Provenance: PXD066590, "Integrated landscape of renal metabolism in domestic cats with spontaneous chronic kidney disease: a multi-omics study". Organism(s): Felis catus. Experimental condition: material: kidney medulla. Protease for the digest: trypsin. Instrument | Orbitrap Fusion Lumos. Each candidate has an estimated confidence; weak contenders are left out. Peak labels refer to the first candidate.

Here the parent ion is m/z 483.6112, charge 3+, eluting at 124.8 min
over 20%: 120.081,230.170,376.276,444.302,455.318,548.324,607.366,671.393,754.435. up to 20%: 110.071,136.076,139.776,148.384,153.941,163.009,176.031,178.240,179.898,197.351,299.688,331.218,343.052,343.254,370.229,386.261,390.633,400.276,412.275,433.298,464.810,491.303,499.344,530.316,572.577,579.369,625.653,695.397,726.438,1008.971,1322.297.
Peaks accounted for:
376.28 y1
491.30 y2
548.32 y3
695.40 y4
331.22 b1
444.30 b2
607.37 b3
754.44 b4
530.32 y3-H2O
579.37 a3
726.44 a4
120.08 imm(F)
136.08 imm(Y)
230.17 cleaved tag
Possible identities:
* (tmt)-TIYFFGDK(tmt): 99%
Elemental formula: C65[13C]8H107N11[15N]2O17 | Protein match: Phosphomannomutase (PMM2, A0ABI7WPV6) | Location: 203-210 | Protein's organism: Felis catus | Measured neutral mass: 1447.812 Da